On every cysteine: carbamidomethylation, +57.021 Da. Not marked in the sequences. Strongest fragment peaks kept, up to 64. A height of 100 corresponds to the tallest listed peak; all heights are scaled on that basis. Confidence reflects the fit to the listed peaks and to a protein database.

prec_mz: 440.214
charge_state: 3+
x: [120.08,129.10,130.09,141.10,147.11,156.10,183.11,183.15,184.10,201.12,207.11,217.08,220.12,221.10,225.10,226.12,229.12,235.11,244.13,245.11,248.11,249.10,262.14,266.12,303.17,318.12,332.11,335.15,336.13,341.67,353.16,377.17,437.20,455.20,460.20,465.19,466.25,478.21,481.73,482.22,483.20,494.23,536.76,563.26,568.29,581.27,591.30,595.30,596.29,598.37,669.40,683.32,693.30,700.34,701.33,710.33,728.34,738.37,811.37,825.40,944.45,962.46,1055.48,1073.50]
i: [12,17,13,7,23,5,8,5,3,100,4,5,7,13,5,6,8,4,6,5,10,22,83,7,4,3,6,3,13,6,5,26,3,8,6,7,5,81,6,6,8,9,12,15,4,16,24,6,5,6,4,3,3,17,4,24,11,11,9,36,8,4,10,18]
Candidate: DLQHSFITDDK
Posterior probability: 99%
Modified residues: none; Bonds covered: 9 of 10; Neutral mass: 1317.620 Da; Stretches of unproven order: D1-L2
Peak annotations:
- 147.11: y1
- 262.14: y2
- 377.17: y3
- 478.21: y4
- 591.30: y5
- 738.37: y6
- 825.40: y7
- 962.46: y8
- 481.73: y8^2
- 229.12: b2
- 494.23: b4
- 581.27: b5
- 728.34: b6
- 129.10: y1-18
- 130.09: y1-17
- 244.13: y2-18
- 245.11: y2-17
- 460.20: y4-18
- 944.45: y8-18
- 1073.50: y9-17
- 536.76: y9-18^2
- 563.26: b5-18
- 710.33: b6-18
- 201.12: a2
- 700.34: a6
- 207.11: SF-28 internal
- 217.08: TD internal
- 225.10: HS internal
- 235.11: SF internal
- 266.12: QH internal
- 332.11: TDD internal
- 335.15: QHS-18 internal
- 353.16: QHS internal
- 120.08: immonium F

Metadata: The study covers Spodoptera frugiperda and Trichoplusia ni. Experimental condition: strain: High Five; material: cells; extract: tryptic peptides, high pH reversed-phase prefractionated; method: MaxQuant Andromeda peak list, HCD FTMS. Cleavage enzyme: trypsin. Multiply charged fragments may be listed at their singly charged m/z, since the data were charge-deconvoluted.